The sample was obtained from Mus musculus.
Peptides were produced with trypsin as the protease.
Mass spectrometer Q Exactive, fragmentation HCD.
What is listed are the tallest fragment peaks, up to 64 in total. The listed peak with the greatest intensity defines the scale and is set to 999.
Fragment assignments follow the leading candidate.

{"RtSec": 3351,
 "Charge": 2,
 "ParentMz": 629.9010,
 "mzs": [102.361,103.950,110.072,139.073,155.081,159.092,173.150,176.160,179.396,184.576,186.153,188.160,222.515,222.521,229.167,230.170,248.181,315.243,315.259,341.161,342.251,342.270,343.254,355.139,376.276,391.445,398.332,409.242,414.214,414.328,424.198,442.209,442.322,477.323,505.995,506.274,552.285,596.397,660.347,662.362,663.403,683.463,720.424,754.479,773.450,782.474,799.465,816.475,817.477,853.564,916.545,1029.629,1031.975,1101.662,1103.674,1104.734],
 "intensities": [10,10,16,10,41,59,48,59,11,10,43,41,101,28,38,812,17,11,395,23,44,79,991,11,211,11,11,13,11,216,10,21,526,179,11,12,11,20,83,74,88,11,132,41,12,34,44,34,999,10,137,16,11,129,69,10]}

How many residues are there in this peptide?
The peptide is 7 residues long.

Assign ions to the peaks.
376.276 y1 +K(tmt); 477.323 y2 +T; 663.403 y3 +W; 720.424 y4 +G; 817.477 y5 +P; 409.242 y5 2+; 916.545 y6 +V; 343.254 b1 +(tmt)-L; 442.322 b2 +V; 596.397 b4 +PG; 782.474 b5 +W; 799.465 y5-H2O; 315.259 a1; 414.328 a2; 754.479 a5; 155.081 PG internal; 341.161 PGW internal; 442.209 PGWT internal; 159.092 immonium W; 230.170 intact tag

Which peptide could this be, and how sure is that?
(tmt)-LVPGWTK(tmt) (99%)

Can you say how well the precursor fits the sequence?
Theoretical m/z = 629.8998, thus error = +1.9 ppm.

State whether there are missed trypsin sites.
The peptide contains none.

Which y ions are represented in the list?
y1, y2, y3, y4, y5 and y6.